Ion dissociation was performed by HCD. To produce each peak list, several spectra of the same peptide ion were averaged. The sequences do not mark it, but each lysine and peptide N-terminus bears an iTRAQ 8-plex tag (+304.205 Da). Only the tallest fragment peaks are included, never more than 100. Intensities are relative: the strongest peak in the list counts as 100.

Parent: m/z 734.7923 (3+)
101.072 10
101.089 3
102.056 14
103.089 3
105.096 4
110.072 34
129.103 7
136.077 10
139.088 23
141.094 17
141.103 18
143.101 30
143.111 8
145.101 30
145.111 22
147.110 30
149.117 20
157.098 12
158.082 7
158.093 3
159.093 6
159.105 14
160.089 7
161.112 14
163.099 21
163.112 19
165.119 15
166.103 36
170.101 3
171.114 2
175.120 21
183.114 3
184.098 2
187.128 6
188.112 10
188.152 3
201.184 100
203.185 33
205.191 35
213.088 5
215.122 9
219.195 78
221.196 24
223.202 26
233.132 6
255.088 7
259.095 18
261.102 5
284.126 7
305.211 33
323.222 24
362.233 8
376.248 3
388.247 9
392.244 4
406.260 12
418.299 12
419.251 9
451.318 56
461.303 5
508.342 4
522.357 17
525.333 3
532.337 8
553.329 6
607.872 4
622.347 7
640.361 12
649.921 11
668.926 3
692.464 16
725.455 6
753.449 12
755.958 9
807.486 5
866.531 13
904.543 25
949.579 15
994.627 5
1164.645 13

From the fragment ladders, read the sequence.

The precursor at m/z 734.7923, charge 3+, has a neutral mass of 2201.355 Da.

From the C-terminus, the y series, with water plus one proton (19.018) as its origin:
y1 451.318: +432.300 = K(+304.21)
y2 522.357: +71.039 = A
y4 692.464: +170.107 = a gap consistent with A + V, or G + L/I
y5 807.486: +115.022 = perhaps D
y6 904.543: +97.057 = P
The last y ion falls 1297.82 short of MH+, which corresponds to an open gap

The b ions, taken from the N-terminus, build up from a proton (1.007):
b1 406.260: +405.253 = T with the terminal +304.21
b2 553.329: +147.069 = F
b3 640.361: +87.032 = S
b4 753.449: +113.088 = L/I
b5 866.531: +113.082 = L/I

Between the cleavages of b 866.531 and y 904.543, by the precursor mass: 432.30 = K(+304.21)

What the steps support is TFSLLKP[115.022][170.107]AK; they leave the rest open. I and L are not distinguished.

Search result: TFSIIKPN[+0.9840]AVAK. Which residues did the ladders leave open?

The gap of 115.022 is N[+0.9840], calculated 115.027.
The gap of 170.107 is AV, calculated 170.106.
Calculated mass 2201.355 Da; observed 2201.355 Da.

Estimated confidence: confident
Peak assignments: 451.318: y1 | 522.357: y2 | 692.464: y4 | 807.486: y5 | 904.543: y6 | 668.926: y7(2+) | 406.260: b1 | 553.329: b2 | 640.361: b3 | 753.449: b4 | 866.531: b5 | 649.921: b6(2+) | 755.958: b8(2+) | 622.347: b3-H2O | 525.333: a2 | 725.455: a4 | 305.211: intact tag